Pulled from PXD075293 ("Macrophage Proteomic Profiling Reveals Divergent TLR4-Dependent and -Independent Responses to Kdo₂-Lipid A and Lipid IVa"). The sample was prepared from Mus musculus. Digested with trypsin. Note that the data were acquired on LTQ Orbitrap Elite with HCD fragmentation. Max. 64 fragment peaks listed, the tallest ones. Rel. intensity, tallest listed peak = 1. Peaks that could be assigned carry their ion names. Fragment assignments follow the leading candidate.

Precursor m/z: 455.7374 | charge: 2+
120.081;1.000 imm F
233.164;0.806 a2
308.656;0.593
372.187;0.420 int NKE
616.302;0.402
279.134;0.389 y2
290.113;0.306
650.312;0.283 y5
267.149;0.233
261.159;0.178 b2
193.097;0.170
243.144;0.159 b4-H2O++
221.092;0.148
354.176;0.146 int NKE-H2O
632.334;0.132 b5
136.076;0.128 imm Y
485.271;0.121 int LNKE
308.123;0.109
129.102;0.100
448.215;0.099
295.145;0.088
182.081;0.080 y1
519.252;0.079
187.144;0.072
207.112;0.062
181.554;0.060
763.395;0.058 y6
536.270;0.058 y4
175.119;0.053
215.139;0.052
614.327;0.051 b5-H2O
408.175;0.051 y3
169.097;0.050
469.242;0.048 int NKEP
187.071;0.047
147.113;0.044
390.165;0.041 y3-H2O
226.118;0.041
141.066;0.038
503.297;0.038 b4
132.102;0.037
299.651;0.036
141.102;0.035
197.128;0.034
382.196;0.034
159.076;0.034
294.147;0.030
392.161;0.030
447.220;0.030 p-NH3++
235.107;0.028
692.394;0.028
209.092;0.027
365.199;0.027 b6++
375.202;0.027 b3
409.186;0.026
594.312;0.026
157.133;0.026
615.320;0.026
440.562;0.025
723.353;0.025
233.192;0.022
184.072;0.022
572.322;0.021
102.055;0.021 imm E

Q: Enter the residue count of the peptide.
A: 7 amino acid residues.

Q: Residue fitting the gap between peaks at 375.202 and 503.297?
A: Subtraction gives 128.095, which matches the residue mass of lysine (K) (128.095).

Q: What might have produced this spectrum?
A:
#1 FLNKEPY: confident

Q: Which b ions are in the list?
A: b2, b3, b4, b5 and b6.